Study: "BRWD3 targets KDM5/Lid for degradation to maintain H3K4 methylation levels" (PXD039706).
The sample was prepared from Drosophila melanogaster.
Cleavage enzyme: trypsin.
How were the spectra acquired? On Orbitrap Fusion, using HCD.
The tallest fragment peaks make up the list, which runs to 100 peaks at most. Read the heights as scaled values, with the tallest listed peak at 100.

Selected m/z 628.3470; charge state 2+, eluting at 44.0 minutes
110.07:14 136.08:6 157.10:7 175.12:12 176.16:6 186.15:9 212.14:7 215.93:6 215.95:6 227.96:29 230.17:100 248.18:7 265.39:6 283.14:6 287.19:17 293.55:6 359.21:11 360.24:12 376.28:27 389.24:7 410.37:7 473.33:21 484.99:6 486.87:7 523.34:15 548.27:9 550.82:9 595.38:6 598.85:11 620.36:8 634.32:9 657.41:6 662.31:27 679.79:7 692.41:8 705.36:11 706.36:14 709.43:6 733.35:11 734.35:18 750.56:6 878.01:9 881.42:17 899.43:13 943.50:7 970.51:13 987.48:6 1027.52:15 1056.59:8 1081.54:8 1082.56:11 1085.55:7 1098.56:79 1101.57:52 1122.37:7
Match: (tmt)-GTC(cam)NAFK(tmt) - high, 95%
Modified residues: a TMT 6/10/11-plex tag on the N-terminus, carbamidomethylation on C3 and a TMT 6/10/11-plex tag on K7 | Elemental formula: C49[13C]8H92N12[15N]2O15S | Bond coverage: 5 of 6 | From protein: Unconventional myosin ID (Myo31DF, Q23978) | Location: 245-251 | Measured neutral mass: 1254.679 Da
Labelled peaks: 230.17 tag ion, 287.19 b1, 360.24 a2, 376.28 y1, 523.34 y2, 548.27 b3, 634.32 a4, 662.31 b4, 705.36 a5, 733.35 b5